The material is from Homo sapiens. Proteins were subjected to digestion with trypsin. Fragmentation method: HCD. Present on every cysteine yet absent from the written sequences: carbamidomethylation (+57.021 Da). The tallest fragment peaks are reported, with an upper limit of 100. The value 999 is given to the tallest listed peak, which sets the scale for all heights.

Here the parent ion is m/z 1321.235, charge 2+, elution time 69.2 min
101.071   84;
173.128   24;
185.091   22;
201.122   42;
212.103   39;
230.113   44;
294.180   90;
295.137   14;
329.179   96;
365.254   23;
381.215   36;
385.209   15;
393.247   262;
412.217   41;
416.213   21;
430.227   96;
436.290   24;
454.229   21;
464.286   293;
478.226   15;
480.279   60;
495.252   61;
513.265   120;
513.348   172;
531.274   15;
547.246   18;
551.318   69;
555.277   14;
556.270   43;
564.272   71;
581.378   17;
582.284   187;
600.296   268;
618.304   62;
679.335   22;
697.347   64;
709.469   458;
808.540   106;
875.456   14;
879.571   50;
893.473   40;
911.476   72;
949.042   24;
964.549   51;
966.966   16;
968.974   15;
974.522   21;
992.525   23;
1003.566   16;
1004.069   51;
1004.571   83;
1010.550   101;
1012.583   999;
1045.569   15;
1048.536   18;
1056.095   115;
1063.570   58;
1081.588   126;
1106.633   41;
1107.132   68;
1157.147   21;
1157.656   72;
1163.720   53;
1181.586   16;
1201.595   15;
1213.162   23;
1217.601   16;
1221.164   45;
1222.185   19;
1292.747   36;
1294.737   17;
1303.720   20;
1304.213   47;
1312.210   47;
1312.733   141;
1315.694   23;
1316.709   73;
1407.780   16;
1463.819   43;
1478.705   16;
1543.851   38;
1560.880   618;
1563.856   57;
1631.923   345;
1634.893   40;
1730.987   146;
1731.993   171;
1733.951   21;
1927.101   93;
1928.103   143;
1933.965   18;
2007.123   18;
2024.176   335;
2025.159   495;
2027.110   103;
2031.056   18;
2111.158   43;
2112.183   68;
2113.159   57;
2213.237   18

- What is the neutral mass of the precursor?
  The m/z less the proton mass (1.00728), all multiplied by 2, is 2640.455 Da.

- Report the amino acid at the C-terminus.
  K = lysine.

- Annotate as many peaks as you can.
  513.35 y4+
709.47 y6+ +PV
808.54 y7+ +V
879.57 y8+ +A
1163.72 y11+ +NGL
1292.75 y12+ +E
1463.82 y14+ +GN
1560.88 y15+ +P
1631.92 y16+ +A
1730.99 y17+ +V
1927.10 y19+ +PV
2024.18 y20+ +P
1012.58 y20++
2111.16 y21+ +S
1056.10 y21++
1106.63 y22++ +T
1157.15 y23++ +T
1221.16 y24++ +Q
201.12 b2+ +SL
329.18 b3+ +Q
430.23 b4+ +T
531.27 b5+ +T
618.30 b6+ +S
911.48 b9+ +PPV
1010.55 b10+ +V
1081.59 b11+ +A
1543.85 y15-NH3+
2007.12 y20-NH3+
1003.57 y20-H2O++
1004.07 y20-NH3++
412.22 b4-H2O+
513.27 b5-H2O+
600.30 b6-H2O+
697.35 b7-H2O+
893.47 b9-H2O+
992.53 b10-H2O+
1063.57 b11-H2O+
173.13 a2+
1312.21 parent-H2O++
1312.73 parent-NH3++
185.09 int SP
212.10 int QT-H2O
230.11 int QT
294.18 int PPV
381.22 int SPPV
393.25 int PPVV
464.29 int PPVVA
101.07 imm Q
1004.57 y20-NH3++ M+1
1107.13 y22++ M+1
1731.99 y17+ M+1
1928.10 y19+ M+1

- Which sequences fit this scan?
  #1 SLQTTSPPVVAPGNENGLAVPVPLRK | 99%